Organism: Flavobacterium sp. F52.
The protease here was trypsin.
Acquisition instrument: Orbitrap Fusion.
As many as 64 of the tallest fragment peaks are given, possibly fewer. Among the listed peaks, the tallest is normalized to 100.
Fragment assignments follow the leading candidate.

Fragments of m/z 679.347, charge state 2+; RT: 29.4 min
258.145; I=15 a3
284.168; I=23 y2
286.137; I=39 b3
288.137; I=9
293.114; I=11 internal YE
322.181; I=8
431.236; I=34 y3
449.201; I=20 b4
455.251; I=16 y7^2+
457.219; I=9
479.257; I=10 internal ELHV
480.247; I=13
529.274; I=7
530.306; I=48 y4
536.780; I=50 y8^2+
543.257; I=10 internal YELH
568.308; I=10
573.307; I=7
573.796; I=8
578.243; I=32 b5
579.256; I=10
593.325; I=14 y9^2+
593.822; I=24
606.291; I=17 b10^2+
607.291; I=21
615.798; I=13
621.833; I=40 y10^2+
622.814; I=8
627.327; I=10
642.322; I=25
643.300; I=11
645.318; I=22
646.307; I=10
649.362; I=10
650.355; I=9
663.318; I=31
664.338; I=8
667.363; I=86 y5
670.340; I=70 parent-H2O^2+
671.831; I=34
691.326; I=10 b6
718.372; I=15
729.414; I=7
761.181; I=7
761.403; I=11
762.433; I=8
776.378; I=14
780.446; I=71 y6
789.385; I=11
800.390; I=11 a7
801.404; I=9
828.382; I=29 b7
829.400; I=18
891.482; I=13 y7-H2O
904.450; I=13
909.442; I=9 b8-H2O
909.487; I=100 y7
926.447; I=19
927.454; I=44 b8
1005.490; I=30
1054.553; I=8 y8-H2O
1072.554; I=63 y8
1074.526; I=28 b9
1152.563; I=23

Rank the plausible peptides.
DGLYELHVFHK - 0.99

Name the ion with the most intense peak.
The peak at m/z 909.487 is y7: the last 7 residues (ELHVFHK), charge 1+.